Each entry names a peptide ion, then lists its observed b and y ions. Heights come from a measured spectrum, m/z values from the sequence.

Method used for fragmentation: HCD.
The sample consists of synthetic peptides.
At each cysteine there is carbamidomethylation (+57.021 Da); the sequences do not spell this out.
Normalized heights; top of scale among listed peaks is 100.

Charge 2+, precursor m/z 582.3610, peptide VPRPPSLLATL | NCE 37
132.102:16 y1+
197.128:3 b2+
233.150:60 y2+
304.187:3 y3+
317.687:3 b6++
353.230:15 b3+
374.229:7 b7++
417.271:4 y4+
430.771:9 b8++
466.290:6 b9++
516.814:3 b10++
634.367:16 b6+
747.451:100 b7+
811.492:2 y8+
860.535:60 b8+
931.572:58 b9+
967.594:2 y9+
1032.620:6 b10+
1064.646:5 y10+

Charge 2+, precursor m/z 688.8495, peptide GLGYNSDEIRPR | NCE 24
175.119:17 y1+
228.134:11 b3+
272.172:43 y2+
541.357:45 y4+
575.286:21 y9++
603.797:45 y10++
670.399:100 y5+
707.299:66 b7+
836.342:17 b8+
986.501:11 y8+
1105.527:43 b10+

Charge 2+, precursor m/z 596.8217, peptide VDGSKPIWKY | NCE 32
182.081:41 y1+
215.103:67 b2+
272.124:22 b3+
310.176:100 y2+
359.156:15 b4+
417.747:4 y6++
487.251:19 b5+
489.774:44 y8++
496.255:37 y3+
506.285:7 b9++
547.287:52 y9++
584.304:11 b6+
609.340:4 y4+
697.388:44 b7+
706.392:93 y5+
834.487:19 y6+
883.467:70 b8+
921.519:7 y7+
978.541:56 y8+
1011.562:4 b9+
1093.568:48 y9+

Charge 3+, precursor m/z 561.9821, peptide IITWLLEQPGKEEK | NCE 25
147.113:1 y1+
227.175:20 b2+
276.155:3 y2+
328.223:3 b3+
344.187:2 y6++
472.738:1 y8++
514.302:3 b4+
529.280:6 y9++
585.822:15 y10++
678.862:14 y11++
687.367:9 y6+
729.385:100 y12++
785.927:12 y13++
815.426:2 y7+
944.468:3 y8+
1057.552:3 y9+
1170.636:3 y10+

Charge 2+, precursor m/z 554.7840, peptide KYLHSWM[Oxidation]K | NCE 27
147.113:30 y1+
292.166:23 b2+
294.148:23 y2+
405.250:32 b3+
409.205:12 y6++
480.228:18 y3+
481.731:35 b7++
490.737:55 y7++
542.309:53 b4+
567.260:68 y4+
629.341:17 b5+
704.318:83 y5+
815.420:17 b6+
817.403:100 y6+
962.455:33 b7+
980.466:98 y7+

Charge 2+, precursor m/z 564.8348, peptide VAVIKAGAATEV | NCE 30
118.086:68 y1+
171.113:100 b2+
247.129:15 y2+
270.181:63 b3+
383.265:17 b4+
710.456:10 b8+
746.404:49 y8+
781.493:17 b9+
859.488:51 y9+
882.541:29 b10+
958.557:51 y10+
1011.583:15 b11+
1029.594:12 y11+

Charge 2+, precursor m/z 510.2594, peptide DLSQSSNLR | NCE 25
175.119:4 y1+
229.118:46 b2+
288.203:3 y2+
316.150:13 b3+
352.688:6 y6++
396.204:34 y7++
402.246:4 y3+
444.209:3 b4+
452.746:2 y8++
489.278:23 y4+
531.241:4 b5+
576.310:79 y5+
704.369:31 y6+
791.401:100 y7+

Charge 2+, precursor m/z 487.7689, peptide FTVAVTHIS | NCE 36
106.050:3 y1+
110.071:74 imm. H
219.134:10 y2+
249.123:79 b2+
348.192:3 b3+
356.193:100 y3+
419.229:7 b4+
457.241:64 y4+
556.309:32 y5+
627.346:64 y6+
726.414:30 y7+
827.462:12 y8+

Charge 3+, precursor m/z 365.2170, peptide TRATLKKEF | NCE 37
166.086:56 y1+
215.624:4 b4++
258.156:58 b2+
295.129:3 y2+
329.193:34 b3+
400.261:6 b7++
423.224:30 y3+
430.241:100 b4+
464.782:8 b8++
543.325:30 b5+
551.319:19 y4+
671.420:79 b6+

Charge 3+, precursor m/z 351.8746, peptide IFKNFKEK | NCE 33
147.113:46 y1+
261.160:2 b2+
276.163:38 y4++
397.232:28 y6++
404.250:37 y3+
470.766:19 y7++
551.319:33 y4+
665.362:100 y5+
793.457:21 y6+

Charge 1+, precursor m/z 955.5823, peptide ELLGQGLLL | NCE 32
243.134:81 b2+
245.186:26 y2+
413.239:62 b4+
415.292:4 y4+
541.298:32 b5+
543.350:13 y5+
598.320:100 b6+
600.372:17 y6+
711.404:60 b7+
713.456:13 y7+
824.488:17 b8+

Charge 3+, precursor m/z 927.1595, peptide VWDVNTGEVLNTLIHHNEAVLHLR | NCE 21
286.155:60 b2+
401.182:60 b3+
500.250:20 b4+
890.502:40 y15++
940.037:20 y16++
1033.069:80 y18++
1083.593:40 y19++
1140.614:100 y20++
1190.148:40 y21++
1247.662:100 y22++

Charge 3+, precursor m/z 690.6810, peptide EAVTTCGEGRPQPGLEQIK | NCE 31
147.113:16 y1+
201.087:53 b2+
260.197:11 y2+
300.155:12 b3+
388.255:6 y3+
392.732:4 y7++
401.203:4 b4+
505.287:1 y9++
517.298:5 y4+
611.849:23 y11++
662.281:2 b6+
676.370:6 y12++
692.320:3 b13++
704.881:64 y13++
777.372:1 b15++
784.456:20 y7+
784.896:87 y14++
835.420:80 y15++
885.944:100 y16++
935.478:20 y17++
962.465:2 b18++
1009.568:10 y9+
1222.690:2 y11+
1383.632:3 b13+